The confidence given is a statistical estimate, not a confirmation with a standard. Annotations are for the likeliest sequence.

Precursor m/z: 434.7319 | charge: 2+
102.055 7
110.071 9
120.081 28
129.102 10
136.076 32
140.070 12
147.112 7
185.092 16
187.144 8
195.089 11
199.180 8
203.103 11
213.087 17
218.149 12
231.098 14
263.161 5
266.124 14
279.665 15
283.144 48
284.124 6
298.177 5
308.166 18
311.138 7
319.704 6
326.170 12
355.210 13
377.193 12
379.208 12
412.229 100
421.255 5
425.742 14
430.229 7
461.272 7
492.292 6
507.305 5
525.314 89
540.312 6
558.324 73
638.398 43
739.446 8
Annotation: 147.112 is y(1) +K, 461.272 is y(4) +GEK, 558.324 is y(5) +P, 279.665 is y(5) 2+, 311.138 is b(2) +FY, 129.102 is y(1)-H2O, 540.312 is y(5)-H2O, 283.144 is a(2), 284.124 is internal-PGE, 102.055 is imm. E, 120.081 is imm. F, 136.076 is imm. Y
Interpretation: FYPGEKK
Estimated probability: 95%
Other contenders: nothing close
Modified residues: none
Formula: C42H61N9O11
Calculated monoisotopic mass: 867.4491 Da
Precursor mass error: +0.2 ppm
Share of listed intensity explained: 33%
Bonds covered: 3 of 6
Source protein: Phosphoglycerate kinase (pgk, B2UKW8)
Protein positions: 119-125
Observed mass: 867.449 Da
Residues the ladder does not order: F1-Y2, G4-K6
Looks chimeric with: ETIIGHAK, 2+, precursor 434.75. Ions: 218.149 is y(2), 231.098 is b(2), 355.210 is y(3), 412.229 is y(4), 525.314 is y(5), 638.398 is y(6), 739.446 is y(7)

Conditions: Source species: Akkermansia muciniphila ATCC BAA-835. Sample conditions: strain: MucT (ATCC BAA-835); material: cells; medium: basal medium; treatment: vehicle control; time: 21 h. Proteolysis was carried out with trypsin. The measurements used Orbitrap Exploris 480 as the mass spectrometer and HCD for fragmentation.